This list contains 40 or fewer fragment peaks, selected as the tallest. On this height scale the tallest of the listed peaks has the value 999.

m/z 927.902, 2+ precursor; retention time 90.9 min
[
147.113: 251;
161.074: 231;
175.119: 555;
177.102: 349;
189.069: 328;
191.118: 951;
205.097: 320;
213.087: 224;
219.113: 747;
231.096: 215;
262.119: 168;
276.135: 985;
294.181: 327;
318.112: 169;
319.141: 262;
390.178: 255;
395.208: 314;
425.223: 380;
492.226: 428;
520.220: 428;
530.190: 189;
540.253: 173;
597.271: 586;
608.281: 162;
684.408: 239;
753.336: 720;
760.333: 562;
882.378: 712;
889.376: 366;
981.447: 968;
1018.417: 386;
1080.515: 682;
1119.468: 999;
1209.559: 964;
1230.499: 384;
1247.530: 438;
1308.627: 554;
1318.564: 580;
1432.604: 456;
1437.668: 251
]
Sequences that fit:
* AFGFNAQTEEYGDMFK (0.99)
Chemical formula: C84H115N19O27S
Matched intensity: 60%
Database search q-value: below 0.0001
Protein match: Chaperonin GroEL (groEL1, A1B877)
Species: Paracoccus denitrificans
Precursor neutral mass: 1853.789 Da
Residues whose order the peaks leave open: A1-F2
Identified fragments: 1119.468 y9, 276.135 b3, 191.118 a2, 219.113 b2, 597.271 y5, 1318.564 y11, 760.333 y6, 1432.604 y12, 1247.530 y10, 520.220 b5-17, 1018.417 y8, 1230.499 y10-17, 425.223 y3, 889.376 y7, 177.102 int. FG-28, 294.181 y2, 205.097 int. FG, 319.141 int. GFN, 390.178 int. GFNA, 147.113 y1, 213.087 int. TE-18, 231.096 int. TE, 540.253 y4, 262.119 int. FN, 608.281 b6

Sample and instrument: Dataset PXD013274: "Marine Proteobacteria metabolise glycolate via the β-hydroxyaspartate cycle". The sample under study is from Paracoccus denitrificans PD1222. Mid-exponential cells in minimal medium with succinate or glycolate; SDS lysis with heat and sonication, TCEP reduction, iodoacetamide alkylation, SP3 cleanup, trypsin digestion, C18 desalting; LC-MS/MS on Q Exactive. Recorded for this sample: strain: PD1222; material: cells; time: mid-exponential phase; extract: SDS lysate, tryptic peptides (SP3). Proteolytic enzyme: trypsin. Acquisition instrument: Q Exactive.